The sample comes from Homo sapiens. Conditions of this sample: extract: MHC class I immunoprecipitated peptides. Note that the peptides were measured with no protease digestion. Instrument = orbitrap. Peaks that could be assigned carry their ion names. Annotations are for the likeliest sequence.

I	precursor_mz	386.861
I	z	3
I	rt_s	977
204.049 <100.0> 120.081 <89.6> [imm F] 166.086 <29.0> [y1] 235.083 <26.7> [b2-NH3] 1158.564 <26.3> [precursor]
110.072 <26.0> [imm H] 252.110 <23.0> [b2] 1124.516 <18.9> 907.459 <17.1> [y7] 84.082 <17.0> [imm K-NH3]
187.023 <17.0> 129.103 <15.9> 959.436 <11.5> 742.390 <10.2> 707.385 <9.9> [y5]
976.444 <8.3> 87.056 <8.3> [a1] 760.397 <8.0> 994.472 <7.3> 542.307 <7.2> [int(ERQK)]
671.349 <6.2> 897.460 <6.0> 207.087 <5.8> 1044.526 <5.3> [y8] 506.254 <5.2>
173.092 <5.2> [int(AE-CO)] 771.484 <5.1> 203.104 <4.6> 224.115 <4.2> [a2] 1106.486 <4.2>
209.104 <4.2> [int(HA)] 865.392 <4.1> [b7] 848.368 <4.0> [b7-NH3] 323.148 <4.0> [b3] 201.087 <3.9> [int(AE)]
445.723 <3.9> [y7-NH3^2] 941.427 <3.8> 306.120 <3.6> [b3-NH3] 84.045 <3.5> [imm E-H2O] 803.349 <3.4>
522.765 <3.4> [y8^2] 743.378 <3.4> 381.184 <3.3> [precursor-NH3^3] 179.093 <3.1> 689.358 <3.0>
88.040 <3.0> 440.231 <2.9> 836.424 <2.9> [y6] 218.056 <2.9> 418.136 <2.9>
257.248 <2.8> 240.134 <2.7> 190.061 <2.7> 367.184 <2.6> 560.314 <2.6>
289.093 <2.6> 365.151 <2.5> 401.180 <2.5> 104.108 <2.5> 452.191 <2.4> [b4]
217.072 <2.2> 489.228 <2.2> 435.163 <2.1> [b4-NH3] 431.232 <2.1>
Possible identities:
  NHAEERQKF (0.99)
Mods: none | Monoisotopic mass: 1157.5578 Da | Explained intensity: 54% | Cleavages seen: 6 of 8 | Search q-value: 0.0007 | Source protein: F-box/LRR-repeat protein 5 (FBXL5, Q9UKA1) | Organism: Homo sapiens | Observed mass: 1157.561 Da | Order taken from the database: E5-Q7